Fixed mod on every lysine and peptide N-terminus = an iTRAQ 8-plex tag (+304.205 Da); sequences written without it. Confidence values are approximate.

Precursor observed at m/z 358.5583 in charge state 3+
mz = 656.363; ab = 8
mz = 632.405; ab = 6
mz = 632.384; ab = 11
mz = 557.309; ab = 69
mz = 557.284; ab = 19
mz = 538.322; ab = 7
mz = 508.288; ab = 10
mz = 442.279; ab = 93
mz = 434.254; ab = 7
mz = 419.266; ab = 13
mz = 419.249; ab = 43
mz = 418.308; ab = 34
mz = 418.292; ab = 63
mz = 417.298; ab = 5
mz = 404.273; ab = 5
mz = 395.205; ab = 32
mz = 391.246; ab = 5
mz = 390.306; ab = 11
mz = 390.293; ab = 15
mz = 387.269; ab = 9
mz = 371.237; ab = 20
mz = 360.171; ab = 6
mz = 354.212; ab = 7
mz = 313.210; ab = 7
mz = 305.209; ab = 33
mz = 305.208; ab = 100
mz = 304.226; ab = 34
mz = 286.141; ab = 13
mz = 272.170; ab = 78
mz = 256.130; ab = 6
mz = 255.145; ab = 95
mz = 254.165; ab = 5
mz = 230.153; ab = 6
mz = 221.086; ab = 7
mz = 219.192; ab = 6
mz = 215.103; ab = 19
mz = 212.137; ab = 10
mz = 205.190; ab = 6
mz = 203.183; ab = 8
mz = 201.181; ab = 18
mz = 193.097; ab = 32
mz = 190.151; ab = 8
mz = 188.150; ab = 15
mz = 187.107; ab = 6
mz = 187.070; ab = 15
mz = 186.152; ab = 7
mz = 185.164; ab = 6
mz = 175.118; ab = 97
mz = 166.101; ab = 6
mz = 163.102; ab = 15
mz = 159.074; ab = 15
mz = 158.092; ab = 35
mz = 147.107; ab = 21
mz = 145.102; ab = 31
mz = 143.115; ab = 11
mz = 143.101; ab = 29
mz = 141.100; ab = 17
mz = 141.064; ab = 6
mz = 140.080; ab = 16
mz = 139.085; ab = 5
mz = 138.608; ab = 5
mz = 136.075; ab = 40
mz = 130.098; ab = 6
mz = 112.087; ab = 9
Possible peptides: {"LVDAVPR": "99%"}
Modifications: only the fixed ones; Monoisotopic mass: 1072.6547 Da; Precursor mass error: -1.6 ppm; Intensity explained: 50%; Bond coverage: 6 of 6; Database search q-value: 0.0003; From protein: Peptidase S8/S53 domain-containing protein (TEU_06030, A0A097QTW9); Organism: Thermococcus eurythermalis; Precursor neutral mass: 1072.653 Da; Stretches of unproven order: none
Explained peaks:
ion	m/z
imm(R-NH3)	112.087
y1-NH3	158.092
internal-DA-CO	159.074
y1	175.118
internal-DA	187.070
internal-VD-CO	187.107
internal-VD	215.103
y2-NH3	255.145
y2	272.170
internal-VDA	286.141
whole tag	305.209
y3-NH3	354.212
y3	371.237
a1	390.306
b1	418.292
y4	442.279
y5	557.309
b3	632.384
y6	656.363

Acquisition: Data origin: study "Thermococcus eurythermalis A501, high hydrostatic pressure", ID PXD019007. Sample from Thermococcus eurythermalis. Sample conditions: strain: A501; material: cells; medium: Thermococcales rich medium; genome: CP008887-CP008888. The protease used was trypsin. The experiment used TripleTOF 5600 as its mass spectrometer.